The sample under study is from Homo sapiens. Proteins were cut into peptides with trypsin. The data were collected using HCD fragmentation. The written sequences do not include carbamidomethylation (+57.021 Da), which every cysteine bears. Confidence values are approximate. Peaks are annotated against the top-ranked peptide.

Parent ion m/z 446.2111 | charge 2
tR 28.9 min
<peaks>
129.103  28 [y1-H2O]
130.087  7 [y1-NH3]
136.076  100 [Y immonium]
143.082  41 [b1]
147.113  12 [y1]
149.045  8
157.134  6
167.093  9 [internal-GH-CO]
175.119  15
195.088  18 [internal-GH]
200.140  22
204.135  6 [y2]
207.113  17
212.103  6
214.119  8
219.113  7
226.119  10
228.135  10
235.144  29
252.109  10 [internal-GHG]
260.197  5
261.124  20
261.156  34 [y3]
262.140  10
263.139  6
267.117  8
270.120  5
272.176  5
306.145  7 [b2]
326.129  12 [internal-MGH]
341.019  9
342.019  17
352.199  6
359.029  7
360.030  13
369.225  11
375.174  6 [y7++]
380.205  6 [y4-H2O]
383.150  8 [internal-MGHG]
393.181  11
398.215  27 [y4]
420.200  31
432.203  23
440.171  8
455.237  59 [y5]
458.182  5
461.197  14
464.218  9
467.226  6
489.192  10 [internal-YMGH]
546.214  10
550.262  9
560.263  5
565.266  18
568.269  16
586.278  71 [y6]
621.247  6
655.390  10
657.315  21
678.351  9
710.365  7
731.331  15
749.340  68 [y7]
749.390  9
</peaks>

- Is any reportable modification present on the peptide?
  Yes, this peptide carries carbamylation on the N-terminus.

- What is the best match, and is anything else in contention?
  (carb)-VYMGHGGK (confidence 99%)

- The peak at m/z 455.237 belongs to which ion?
  At m/z 455.237: y5, corresponding to the last 5 residues (GHGGK), charge 1+.

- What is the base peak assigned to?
  Peak at m/z 136.076, assigned Y immonium: the immonium ion of tyrosine.